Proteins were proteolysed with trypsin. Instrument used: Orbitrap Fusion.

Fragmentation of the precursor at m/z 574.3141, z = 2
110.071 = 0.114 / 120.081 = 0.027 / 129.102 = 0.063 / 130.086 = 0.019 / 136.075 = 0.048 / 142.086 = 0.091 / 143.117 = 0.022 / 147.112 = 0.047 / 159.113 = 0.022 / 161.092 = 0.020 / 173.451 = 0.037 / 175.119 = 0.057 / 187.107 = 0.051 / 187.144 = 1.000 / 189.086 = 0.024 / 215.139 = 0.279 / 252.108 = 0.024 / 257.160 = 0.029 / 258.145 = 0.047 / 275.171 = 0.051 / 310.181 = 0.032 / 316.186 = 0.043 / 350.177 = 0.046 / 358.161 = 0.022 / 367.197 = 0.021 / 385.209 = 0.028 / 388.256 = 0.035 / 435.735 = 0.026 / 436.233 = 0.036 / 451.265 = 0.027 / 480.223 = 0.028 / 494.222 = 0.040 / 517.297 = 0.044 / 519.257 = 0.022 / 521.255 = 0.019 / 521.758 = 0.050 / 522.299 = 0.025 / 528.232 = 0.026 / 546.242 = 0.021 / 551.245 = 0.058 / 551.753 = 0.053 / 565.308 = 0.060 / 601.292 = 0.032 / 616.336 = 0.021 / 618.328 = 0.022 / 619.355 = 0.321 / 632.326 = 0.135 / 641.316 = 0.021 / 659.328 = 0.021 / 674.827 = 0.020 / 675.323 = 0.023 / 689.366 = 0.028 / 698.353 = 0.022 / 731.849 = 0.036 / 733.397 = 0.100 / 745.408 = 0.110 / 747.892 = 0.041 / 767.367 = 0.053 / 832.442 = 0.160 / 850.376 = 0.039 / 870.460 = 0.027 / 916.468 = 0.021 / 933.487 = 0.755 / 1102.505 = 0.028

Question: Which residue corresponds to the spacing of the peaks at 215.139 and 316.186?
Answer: A residue mass of 101.048, that of threonine (T), matches the observed gap of 101.047.

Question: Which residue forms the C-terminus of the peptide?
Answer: K = lysine.

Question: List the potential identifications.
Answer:
1. TITSIDEIQK	confident

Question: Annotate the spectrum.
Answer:
129.102,y1-H2O
130.086,y1-NH3
147.112,y1
161.092,internal TS-CO
187.144,a2
189.086,internal TS
215.139,b2
257.160,y2-H2O
258.145,y2-NH3
275.171,y2
316.186,b3
358.161,internal IDE
385.209,b4-H2O
388.256,y3
517.297,y4
565.308,parent-H2O++
632.326,y5
745.408,y6
832.442,y7
916.468,y8-NH3
933.487,y8

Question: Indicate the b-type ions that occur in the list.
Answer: b2 and b3.

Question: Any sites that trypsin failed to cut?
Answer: Zero.

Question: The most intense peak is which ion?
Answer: m/z 187.144 = a2; the first 2 residues (TI), charge 1+, minus CO.